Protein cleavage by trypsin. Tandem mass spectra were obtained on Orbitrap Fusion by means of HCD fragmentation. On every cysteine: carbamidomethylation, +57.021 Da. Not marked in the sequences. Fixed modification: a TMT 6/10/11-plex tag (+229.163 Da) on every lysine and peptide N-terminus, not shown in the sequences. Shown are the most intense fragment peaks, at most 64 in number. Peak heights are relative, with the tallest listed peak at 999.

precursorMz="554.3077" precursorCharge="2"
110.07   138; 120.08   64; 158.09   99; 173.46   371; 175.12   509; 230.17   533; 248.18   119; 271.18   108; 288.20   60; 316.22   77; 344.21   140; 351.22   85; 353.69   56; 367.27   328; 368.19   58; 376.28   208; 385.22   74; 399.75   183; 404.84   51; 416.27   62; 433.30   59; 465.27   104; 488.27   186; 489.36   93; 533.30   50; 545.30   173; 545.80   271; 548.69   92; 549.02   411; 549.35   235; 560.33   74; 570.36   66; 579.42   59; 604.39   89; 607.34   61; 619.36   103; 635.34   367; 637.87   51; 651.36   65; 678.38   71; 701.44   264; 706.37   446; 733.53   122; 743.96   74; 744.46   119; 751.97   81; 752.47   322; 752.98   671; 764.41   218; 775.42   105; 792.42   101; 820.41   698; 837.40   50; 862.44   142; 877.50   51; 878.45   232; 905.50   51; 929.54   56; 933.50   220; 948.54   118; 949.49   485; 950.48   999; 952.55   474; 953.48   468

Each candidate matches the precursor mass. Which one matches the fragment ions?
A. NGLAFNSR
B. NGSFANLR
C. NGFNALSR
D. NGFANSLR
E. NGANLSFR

B, which is NGSFANLR. How many b and y ions match? 4 for A, 9 for B, 5 for C, 7 for D and 4 for E.

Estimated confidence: near certain
Fragment annotation:
| m/z | ion |
|---|---|
| 175.12 | y1 |
| 288.20 | y2 |
| 764.41 | y7 |
| 344.21 | b1 |
| 488.27 | b3 |
| 635.34 | b4 |
| 706.37 | b5 |
| 820.41 | b6 |
| 933.50 | b7 |
| 158.09 | y1-NH3 |
| 271.18 | y2-NH3 |
| 385.22 | y3-NH3 |
| 316.22 | a1 |
| 607.34 | a4 |
| 678.38 | a5 |
| 792.42 | a6 |
| 905.50 | a7 |
| 545.30 | prec-H2O++ |
| 545.80 | prec-NH3++ |
| 120.08 | immonium F |
| 230.17 | cleaved tag |